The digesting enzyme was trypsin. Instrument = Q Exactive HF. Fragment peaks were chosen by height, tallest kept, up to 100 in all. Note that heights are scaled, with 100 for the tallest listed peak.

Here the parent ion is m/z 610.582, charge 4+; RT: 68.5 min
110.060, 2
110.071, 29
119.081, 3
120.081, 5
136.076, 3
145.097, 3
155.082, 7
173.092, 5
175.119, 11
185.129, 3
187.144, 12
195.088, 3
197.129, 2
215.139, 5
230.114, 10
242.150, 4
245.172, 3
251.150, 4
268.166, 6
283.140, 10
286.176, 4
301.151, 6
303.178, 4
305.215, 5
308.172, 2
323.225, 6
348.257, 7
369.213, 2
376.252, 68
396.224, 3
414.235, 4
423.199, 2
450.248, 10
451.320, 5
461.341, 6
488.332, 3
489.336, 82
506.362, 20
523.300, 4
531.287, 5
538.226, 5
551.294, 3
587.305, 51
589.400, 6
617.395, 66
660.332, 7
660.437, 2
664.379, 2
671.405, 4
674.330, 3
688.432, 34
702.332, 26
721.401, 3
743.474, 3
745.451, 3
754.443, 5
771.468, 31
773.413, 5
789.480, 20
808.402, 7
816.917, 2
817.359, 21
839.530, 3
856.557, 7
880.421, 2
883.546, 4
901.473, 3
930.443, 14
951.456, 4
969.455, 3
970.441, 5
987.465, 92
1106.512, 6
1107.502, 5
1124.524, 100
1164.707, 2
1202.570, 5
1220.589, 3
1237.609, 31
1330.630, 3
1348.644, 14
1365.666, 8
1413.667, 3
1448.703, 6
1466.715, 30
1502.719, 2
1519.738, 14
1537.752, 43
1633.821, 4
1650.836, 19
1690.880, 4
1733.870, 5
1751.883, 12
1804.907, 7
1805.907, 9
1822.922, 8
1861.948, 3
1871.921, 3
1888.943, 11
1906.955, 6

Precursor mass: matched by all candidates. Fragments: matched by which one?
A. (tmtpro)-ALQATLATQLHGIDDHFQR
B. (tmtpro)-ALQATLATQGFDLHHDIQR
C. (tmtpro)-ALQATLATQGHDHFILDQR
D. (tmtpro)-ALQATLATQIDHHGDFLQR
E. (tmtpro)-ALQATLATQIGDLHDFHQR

Choose A, (tmtpro)-ALQATLATQLHGIDDHFQR. Compare the matched b and y ions: 21 for A, 15 for B, 16 for C, 15 for D and 17 for E.

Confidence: 99%
Fragment annotation:
m/z 175.119: y1
m/z 303.178: y2
m/z 450.248: y3
m/z 587.305: y4
m/z 702.332: y5
m/z 817.359: y6
m/z 930.443: y7
m/z 987.465: y8
m/z 1124.524: y9
m/z 1237.609: y10
m/z 1365.666: y11
m/z 1466.715: y12
m/z 1537.752: y13
m/z 1650.836: y14
m/z 1751.883: y15
m/z 1822.922: y16
m/z 376.252: b1
m/z 489.336: b2
m/z 617.395: b3
m/z 688.432: b4
m/z 789.480: b5
m/z 969.455: y8-H2O
m/z 970.441: y8-NH3
m/z 1106.512: y9-H2O
m/z 1107.502: y9-NH3
m/z 1220.589: y10-NH3
m/z 1348.644: y11-NH3
m/z 674.330: y11-H2O++
m/z 1448.703: y12-H2O
m/z 1519.738: y13-H2O
m/z 1633.821: y14-NH3
m/z 816.917: y14-H2O++
m/z 1733.870: y15-H2O
m/z 1804.907: y16-H2O
m/z 1805.907: y16-NH3
m/z 671.405: b4-NH3
m/z 771.468: b5-H2O
m/z 348.257: a1
m/z 461.341: a2
m/z 589.400: a3
m/z 660.437: a4
m/z 145.097: internal-AT-CO
m/z 155.082: internal-AT-H2O
m/z 173.092: internal-AT
m/z 185.129: internal-LA
m/z 187.144: internal-TL-CO
m/z 195.088: internal-HG
m/z 197.129: internal-TL-H2O
m/z 215.139: internal-TL
m/z 230.114: internal-TQ
m/z 242.150: internal-LQ
m/z 251.150: internal-LH
m/z 268.166: internal-ATL-H2O
m/z 283.140: internal-QAT-H2O
m/z 286.176: internal-ATL
m/z 301.151: internal-QAT
m/z 308.172: internal-LHG
m/z 414.235: internal-LQAT
m/z 423.199: internal-HGID
m/z 110.071: Imm-H
m/z 120.081: Imm-F
m/z 305.215: whole tag